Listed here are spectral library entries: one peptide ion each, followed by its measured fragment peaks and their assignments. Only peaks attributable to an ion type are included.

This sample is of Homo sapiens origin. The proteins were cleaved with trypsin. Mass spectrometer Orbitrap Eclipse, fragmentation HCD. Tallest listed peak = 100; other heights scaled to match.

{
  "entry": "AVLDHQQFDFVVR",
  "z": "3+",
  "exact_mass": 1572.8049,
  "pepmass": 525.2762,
  "data": [[120.081, 57, "F immonium"], [143.118, 100, "a2"], [171.113, 31, "b2"], [175.119, 23, "y1"], [366.178, 13, "internal LDH"], [373.255, 9, "y3"], [381.150, 10, "internal DHQ"], [494.236, 15, "internal LDHQ"], [511.265, 13, "y8-17^2"], [520.323, 37, "y4"], [588.299, 18, "y9^2"], [588.802, 21, "y9^2+i"], [635.352, 23, "y5"], [645.812, 9, "y10^2"], [646.325, 14, "b6-18"], [693.846, 16, "y11-17^2"], [702.358, 23, "y11^2"], [782.417, 20, "y6"], [910.480, 27, "y7"], [1038.538, 22, "y8"]]
}
Confidence: 0.99

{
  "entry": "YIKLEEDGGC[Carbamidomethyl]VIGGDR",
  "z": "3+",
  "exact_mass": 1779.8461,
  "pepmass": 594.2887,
  "data": [[133.043, 16, "C(cam) immonium"], [136.075, 42, "Y immonium"], [175.119, 21, "y1"], [249.160, 20, "a2"], [259.141, 5, "y5^2"], [277.154, 10, "b2"], [347.170, 8, "y3"], [387.161, 10, "y4-17"], [404.188, 89, "y4"], [517.273, 100, "y5"], [616.339, 44, "y6"], [890.409, 8, "y9"], [891.439, 11, "b7"], [1005.487, 11, "b9"], [1165.514, 8, "b10"]]
}
Confidence: 0.99